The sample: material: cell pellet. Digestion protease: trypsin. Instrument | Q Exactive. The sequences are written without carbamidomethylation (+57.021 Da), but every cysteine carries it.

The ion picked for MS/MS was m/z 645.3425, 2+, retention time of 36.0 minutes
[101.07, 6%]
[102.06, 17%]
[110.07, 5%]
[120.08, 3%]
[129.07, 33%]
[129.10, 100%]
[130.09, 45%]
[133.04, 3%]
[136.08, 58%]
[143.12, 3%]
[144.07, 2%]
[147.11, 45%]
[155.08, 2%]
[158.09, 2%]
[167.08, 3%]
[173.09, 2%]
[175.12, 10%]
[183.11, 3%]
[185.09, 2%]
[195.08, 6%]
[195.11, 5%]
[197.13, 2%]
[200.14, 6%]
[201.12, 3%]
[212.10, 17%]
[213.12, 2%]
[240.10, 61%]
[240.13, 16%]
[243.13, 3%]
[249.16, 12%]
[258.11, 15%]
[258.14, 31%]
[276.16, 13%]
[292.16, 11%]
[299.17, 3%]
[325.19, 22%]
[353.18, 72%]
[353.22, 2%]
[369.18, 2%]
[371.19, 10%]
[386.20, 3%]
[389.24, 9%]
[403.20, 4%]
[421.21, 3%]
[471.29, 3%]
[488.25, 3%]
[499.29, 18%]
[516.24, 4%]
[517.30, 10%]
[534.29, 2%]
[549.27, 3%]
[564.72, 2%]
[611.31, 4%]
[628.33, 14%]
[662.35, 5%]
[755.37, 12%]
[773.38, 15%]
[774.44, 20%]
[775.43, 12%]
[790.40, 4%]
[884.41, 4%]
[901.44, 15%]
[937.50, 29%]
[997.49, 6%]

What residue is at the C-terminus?
Lysine, i.e. K.

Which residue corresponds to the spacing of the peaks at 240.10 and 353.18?
Observed difference: 113.08. Matching residue: leucine or isoleucine (L/I). Residue mass: 113.08.

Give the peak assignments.
y(1) (147.11), y(2) (276.16), y(3) (389.24), y(4) (517.30), y(6) (774.44), y(7) (937.50), b(2) (240.10), b(3) (353.18), b(4) (516.24), b(6) (773.38), b(7) (901.44), y(1)-18 (129.10), y(1)-17 (130.09), y(2)-18 (258.14), y(4)-18 (499.29), y(5)-18 (628.33), b(6)-18 (755.37), b(7)-17 (884.41), b(8)-17 (997.49), a(2) (212.10), a(3) (325.19), a(4) (488.25), internal LE (243.13), internal EQ (258.11), internal YK (292.16), internal EQL (371.19), internal KEQ (386.20), internal YKE-18 (403.20), internal YKE (421.21), internal LYKE (534.29), internal YKEQ (549.27), imm(Q) (101.07), imm(E) (102.06), imm(Y) (136.08)

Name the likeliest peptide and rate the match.
#1 [-17.0265]-QQLYKEQLEK (confident, 99%)

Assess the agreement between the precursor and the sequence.
The calculated m/z comes out at 645.3404, for an error of +3.2 ppm.

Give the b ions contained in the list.
b2, b3, b4, b6 and b7.

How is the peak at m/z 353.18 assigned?
m/z 353.18 is assigned as b(3), that is, the first 3 residues (QQL), charge 1+.